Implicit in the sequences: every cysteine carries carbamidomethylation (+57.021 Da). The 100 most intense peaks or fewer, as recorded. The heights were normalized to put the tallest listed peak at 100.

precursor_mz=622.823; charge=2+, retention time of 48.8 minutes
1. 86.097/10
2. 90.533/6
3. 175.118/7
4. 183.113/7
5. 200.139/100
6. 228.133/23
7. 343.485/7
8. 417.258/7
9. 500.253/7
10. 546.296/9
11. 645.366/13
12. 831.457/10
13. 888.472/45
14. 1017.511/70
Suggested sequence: NIEGWVEKNR - very strong, 99%
Molecular formula: C54H85N17O17 | Calculated monoisotopic mass: 1243.6309 Da | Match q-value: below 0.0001 | Observed mass: 1243.631 Da | Residues the ladder does not order: N1-I2, K8-N9
Annotation: 86.10 imm. L/I, 175.12 y1, 200.14 a2, 228.13 b2, 417.26 y3, 500.25 y8-H2O++, 546.30 y4, 645.37 y5, 831.46 y6, 888.47 y7, 1017.51 y8

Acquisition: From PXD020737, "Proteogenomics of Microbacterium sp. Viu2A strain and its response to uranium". Source organism: Microbacterium sp. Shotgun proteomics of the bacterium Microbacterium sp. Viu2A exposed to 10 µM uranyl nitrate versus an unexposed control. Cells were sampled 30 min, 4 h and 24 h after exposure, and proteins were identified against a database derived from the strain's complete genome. The proteins were cleaved with trypsin. The instrument in this experiment was Q Exactive HF.